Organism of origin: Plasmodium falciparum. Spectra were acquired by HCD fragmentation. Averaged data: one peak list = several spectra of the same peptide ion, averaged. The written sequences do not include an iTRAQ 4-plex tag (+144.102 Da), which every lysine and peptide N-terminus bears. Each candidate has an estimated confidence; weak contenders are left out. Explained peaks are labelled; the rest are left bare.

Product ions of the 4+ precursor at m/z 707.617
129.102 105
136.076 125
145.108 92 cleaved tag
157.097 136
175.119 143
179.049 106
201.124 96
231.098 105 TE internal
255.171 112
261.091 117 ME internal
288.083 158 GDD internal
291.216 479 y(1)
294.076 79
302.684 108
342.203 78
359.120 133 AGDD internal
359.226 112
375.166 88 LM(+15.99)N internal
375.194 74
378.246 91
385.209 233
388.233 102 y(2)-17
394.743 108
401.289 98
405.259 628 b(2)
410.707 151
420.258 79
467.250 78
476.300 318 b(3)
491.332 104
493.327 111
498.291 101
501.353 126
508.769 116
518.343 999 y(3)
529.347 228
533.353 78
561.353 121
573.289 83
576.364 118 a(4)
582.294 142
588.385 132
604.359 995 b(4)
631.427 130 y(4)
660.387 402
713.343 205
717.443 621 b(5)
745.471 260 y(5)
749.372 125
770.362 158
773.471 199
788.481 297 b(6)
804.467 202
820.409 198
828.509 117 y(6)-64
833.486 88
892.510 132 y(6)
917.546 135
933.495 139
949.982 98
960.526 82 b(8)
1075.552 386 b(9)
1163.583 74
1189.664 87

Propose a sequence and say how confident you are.
#1 LFAQLAGDDMEVSATELM(+15.99)NILNK	0.95

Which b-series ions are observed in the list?
b2, b3, b4, b5, b6, b8 and b9.

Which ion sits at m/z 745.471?
The peak at m/z 745.471 is y(5): the last 5 residues (NILNK), charge 1+.